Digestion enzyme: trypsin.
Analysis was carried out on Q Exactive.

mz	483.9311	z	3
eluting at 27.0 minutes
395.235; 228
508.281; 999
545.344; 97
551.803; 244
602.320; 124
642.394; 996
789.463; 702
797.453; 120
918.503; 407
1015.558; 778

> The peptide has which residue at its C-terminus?
Arginine [R].

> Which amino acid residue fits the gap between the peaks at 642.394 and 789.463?
They sit 147.069 apart, and that matches phenylalanine (F) (residue mass 147.068).

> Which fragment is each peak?
395.235: y6++; 508.281: y8++; 545.344: y4; 551.803: y9++; 602.320: y10++; 642.394: y5; 789.463: y6; 918.503: y7; 1015.558: y8

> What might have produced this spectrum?
FVTSPEFPLKER
Estimated confidence: almost certain, 99%
Close rivals: none in contention

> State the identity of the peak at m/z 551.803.
The ion observed at m/z 551.803 is y9++. It represents the last 9 residues (SPEFPLKER), charge 2+.

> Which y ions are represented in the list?
y4, y5, y6, y7, y8, y9 and y10.

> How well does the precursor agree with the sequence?
theoretical_mz=483.9294; error=+3.5 ppm.

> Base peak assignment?
That's y8++ at m/z 508.281, in other words the last 8 residues (PEFPLKER), charge 2+.